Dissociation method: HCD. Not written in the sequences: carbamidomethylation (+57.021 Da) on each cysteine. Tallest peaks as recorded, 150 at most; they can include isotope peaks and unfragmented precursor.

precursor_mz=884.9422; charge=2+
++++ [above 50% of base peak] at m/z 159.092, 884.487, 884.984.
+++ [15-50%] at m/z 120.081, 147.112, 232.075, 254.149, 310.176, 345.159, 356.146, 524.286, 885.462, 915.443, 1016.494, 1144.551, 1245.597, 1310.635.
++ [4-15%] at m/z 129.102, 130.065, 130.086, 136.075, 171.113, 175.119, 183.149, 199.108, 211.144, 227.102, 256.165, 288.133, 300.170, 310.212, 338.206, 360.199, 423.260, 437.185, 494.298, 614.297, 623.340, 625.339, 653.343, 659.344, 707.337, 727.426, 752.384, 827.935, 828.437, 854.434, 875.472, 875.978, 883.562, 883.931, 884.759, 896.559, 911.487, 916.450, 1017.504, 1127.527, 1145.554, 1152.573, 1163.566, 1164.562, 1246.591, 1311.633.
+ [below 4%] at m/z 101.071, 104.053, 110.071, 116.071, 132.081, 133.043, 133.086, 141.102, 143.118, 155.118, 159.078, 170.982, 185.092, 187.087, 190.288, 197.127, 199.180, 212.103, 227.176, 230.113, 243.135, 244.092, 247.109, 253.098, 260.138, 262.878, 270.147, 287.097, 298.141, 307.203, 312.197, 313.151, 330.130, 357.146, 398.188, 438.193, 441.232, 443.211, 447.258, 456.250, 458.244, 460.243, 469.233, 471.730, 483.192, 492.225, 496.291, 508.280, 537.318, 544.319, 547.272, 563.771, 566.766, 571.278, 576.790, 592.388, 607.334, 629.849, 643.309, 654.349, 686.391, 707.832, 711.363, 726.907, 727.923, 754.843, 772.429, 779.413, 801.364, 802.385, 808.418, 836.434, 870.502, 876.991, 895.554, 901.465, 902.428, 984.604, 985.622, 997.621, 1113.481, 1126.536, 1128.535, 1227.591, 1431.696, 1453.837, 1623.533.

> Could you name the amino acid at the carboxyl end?
K = lysine.

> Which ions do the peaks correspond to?
y1 +K (147.112); y2 +Y (310.176); y3 +L (423.260); y4 +A (494.298); y5 +E (623.340); y6 +E (752.384); y7 +Y (915.443); y8 +T (1016.494); y9 +Q (1144.551); y10 +T (1245.597); b3 +(pyro)-QLI (338.206); b4 +W (524.286); b5 +T (625.339); b7 +QT (854.434); y1-H2O (129.102); y1-NH3 (130.086); y9-H2O (1126.536); y9-NH3 (1127.527); y9-H2O 2+ (563.771); y10-H2O (1227.591); y10-H2O 2+ (614.297); y11-H2O 2+ (707.337); b7-H2O (836.434); a2 (197.127); a3 (310.212); a4 (496.291); internal-LI-CO (199.180); internal-TQ-H2O (212.103); internal-LI (227.176); internal-TQ (230.113); internal-WT-CO (260.138); internal-WT (288.133); internal-IW (300.170); internal-EEA (330.130); internal-EEAL (443.211); imm Q (101.071); imm Y (136.075); imm W (159.092); y7 iso1 (916.450); y8 iso1 (1017.504); y9-NH3 iso1 (1128.535); y9 iso1 (1145.554); y10 iso1 (1246.591)

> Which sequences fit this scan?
{"(pyro)-QLIWTQTYEEALYK": 0.99}

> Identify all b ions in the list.
b3, b4, b5 and b7.